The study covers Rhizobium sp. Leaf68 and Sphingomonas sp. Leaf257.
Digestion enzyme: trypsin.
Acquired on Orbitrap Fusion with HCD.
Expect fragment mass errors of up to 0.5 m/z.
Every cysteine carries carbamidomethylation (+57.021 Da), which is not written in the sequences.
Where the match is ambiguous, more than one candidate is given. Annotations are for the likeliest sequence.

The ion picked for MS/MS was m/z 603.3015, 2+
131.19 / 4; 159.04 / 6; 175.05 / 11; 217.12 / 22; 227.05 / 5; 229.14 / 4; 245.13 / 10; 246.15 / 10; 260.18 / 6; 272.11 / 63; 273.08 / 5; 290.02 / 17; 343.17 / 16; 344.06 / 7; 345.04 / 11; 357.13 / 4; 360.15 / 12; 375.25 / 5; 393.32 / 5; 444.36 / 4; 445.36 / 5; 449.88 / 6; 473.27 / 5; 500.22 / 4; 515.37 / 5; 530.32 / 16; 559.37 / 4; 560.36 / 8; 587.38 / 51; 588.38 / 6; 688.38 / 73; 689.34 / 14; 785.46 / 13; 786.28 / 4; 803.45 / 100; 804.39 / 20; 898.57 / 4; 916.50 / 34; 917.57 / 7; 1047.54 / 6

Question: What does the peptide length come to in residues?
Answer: 12 residues in total.

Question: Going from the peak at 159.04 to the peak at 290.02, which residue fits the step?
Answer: The step is 130.98; methionine (M) has residue mass 131.04 and matches it.

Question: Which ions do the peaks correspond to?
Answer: a2 (131.19), b2 (159.04), y1 (175.05), y2-NH3 (229.14), y2 (246.15), b3-H2O (272.11), b3 (290.02), y3 or y7++ (345.04), a4 (375.25), y8-H2O++ (393.32), y9-H2O++ (449.88), y4 (473.27), b5-H2O (500.22), y10-H2O++ (515.37), y5 (530.32), y6 (587.38), y6 13C (588.38), y7 (688.38), y7 13C (689.34), y8-H2O (785.46), y8 (803.45), y8 13C (804.39), y9-H2O (898.57), y9 (916.50), y9 13C (917.57), y10 (1047.54)

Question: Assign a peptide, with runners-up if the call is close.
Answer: GTMLDTGGQVAR
Confidence: 0.99

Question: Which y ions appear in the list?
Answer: y1, y2, y4, y5, y6, y7, y8, y9 and y10.

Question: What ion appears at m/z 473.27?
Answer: The peak at m/z 473.27 is assigned to y4, which represents the last 4 residues (QVAR), charge 1+.

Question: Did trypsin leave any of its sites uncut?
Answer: No, none.

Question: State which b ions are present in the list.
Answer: b2 and b3.